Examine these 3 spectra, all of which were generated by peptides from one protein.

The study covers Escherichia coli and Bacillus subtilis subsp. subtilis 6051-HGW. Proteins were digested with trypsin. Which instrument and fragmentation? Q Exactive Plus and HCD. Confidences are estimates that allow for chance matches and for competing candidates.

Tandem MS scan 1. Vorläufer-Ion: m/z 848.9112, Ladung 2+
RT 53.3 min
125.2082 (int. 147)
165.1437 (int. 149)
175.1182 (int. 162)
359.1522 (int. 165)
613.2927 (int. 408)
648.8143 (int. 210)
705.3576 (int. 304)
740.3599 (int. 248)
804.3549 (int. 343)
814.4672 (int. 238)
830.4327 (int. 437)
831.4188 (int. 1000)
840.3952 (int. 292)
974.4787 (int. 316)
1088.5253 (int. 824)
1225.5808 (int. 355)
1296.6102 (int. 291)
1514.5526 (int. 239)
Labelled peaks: 175.1182 -> y1 +R | 974.4787 -> y8 | 1088.5253 -> y9 +N | 1225.5808 -> y10 +H | 613.2927 -> y10²⁺ | 1296.6102 -> y11 +A | 648.8143 -> y11²⁺ | 705.3576 -> y12²⁺ +I | 840.3952 -> parent-NH3²⁺
Call: ATDIAHNC[Carbamidomethyl]GLQQVNR
Confidence: 99%
Other candidates: none

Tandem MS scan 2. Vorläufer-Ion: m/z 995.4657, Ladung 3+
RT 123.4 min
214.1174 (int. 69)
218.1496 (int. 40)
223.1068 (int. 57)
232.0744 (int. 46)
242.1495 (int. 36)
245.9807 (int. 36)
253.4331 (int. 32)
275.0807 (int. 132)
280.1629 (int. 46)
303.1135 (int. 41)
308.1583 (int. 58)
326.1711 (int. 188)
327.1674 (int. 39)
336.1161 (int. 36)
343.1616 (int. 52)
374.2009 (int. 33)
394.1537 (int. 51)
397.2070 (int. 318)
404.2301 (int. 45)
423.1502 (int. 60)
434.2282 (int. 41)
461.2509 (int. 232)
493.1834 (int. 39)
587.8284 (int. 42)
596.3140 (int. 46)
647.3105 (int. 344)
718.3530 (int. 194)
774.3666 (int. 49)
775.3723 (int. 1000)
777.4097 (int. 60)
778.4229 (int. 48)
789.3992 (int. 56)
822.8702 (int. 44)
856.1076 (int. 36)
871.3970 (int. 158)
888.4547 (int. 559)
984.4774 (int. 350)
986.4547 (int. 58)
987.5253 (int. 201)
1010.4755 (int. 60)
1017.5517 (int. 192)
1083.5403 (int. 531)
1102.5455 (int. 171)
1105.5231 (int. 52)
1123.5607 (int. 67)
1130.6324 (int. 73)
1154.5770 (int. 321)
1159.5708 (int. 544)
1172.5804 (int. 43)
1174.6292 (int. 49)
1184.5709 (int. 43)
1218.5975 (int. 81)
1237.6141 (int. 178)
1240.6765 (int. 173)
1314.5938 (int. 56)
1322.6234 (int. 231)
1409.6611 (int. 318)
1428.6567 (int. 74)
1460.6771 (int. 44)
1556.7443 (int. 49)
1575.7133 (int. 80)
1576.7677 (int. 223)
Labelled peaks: 218.1496 -> y2 +AK | 404.2301 -> y3 +W | 461.2509 -> y4 +G | 647.3105 -> y6 +GE | 718.3530 -> y7 +A | 775.3723 -> y8 +G | 888.4547 -> y9 +L | 987.5253 -> y10 +V | 1102.5455 -> y11 +D | 1159.5708 -> y12 +G | 1322.6234 -> y13 +Y | 1409.6611 -> y14 +S | 1556.7443 -> y15 +F | 871.3970 -> b8 | 984.4774 -> b9 +L | 1083.5403 -> b10 +V | 1154.5770 -> b11 +A | 1314.5938 -> b12 +C[Carbamidomethyl] | 1428.6567 -> b14 +GG | 1575.7133 -> b15 +F | 1105.5231 -> b21²⁺ | 822.8702 -> b16-H2O²⁺ | 232.0744 -> internal-AC[Carbamidomethyl] | 242.1495 -> internal-LGA | 275.0807 -> internal-C[Carbamidomethyl]GG | 336.1161 -> internal-YGD | 423.1502 -> internal-SYGD
Call: TGLEDFHALVAC[Carbamidomethyl]GGFSYGDVLGAGEGWAK
Confidence: 99%
Other candidates: none

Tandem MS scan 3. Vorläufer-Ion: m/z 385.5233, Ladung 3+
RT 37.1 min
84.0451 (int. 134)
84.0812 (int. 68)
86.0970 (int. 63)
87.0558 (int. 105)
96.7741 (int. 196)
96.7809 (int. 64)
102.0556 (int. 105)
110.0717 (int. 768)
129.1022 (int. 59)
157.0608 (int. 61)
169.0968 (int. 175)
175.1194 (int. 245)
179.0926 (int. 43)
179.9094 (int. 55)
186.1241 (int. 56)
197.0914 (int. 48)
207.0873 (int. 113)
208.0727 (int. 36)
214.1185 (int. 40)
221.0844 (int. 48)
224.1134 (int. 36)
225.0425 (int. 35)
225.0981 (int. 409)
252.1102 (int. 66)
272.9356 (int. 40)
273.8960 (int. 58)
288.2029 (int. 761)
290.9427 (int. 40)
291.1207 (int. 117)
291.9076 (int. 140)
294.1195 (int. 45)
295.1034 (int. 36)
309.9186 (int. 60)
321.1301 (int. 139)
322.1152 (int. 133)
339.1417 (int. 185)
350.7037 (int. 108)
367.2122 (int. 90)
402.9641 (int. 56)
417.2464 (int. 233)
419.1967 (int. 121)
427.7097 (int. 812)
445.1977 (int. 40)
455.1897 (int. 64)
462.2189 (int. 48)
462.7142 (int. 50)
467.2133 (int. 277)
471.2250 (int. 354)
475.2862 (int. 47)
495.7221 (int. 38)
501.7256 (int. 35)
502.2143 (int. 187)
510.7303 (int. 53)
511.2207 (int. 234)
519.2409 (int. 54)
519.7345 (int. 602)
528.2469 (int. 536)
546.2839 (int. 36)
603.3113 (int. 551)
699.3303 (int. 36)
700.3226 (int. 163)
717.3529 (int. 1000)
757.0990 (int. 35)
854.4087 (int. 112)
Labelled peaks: 175.1194 -> y1 +R | 288.2029 -> y2 +L | 417.2464 -> y3 +E | 546.2839 -> y4 +E | 603.3113 -> y5 +G | 717.3529 -> y6 +N | 854.4087 -> y7 +H | 427.7097 -> y7²⁺ | 471.2250 -> y8²⁺ +S | 528.2469 -> y9²⁺ +N | 214.1185 -> b2 +VN | 700.3226 -> y6-NH3 | 419.1967 -> y7-NH3²⁺ | 462.2189 -> y8-H2O²⁺ | 462.7142 -> y8-NH3²⁺ | 519.2409 -> y9-H2O²⁺ | 519.7345 -> y9-NH3²⁺ | 197.0914 -> b2-NH3 | 186.1241 -> a2 | 207.0873 -> internal-SH-H2O | 224.1134 -> internal-HN-CO | 225.0981 -> internal-SH | 252.1102 -> internal-HN | 321.1301 -> internal-NSH-H2O | 339.1417 -> internal-NSH | 84.0451 -> imm. E-H2O | 86.0970 -> imm. L/I | 87.0558 -> imm. N | 102.0556 -> imm. E | 110.0717 -> imm. H
Call: VNSHNGEELR
Confidence: 99%
Other candidates: none

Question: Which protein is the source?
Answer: Phosphoribosylformylglycinamidine synthase (purL, Q8XA46, Escherichia coli).

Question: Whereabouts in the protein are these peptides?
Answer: ATDIAHNCGLQQVNR (91-105), VNSHNGEELR (396-405), TGLEDFHALVACGGFSYGDVLGAGEGWAK (1080-1108).

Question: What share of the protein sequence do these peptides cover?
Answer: They account for 54 of the protein's 1295 residues (4%).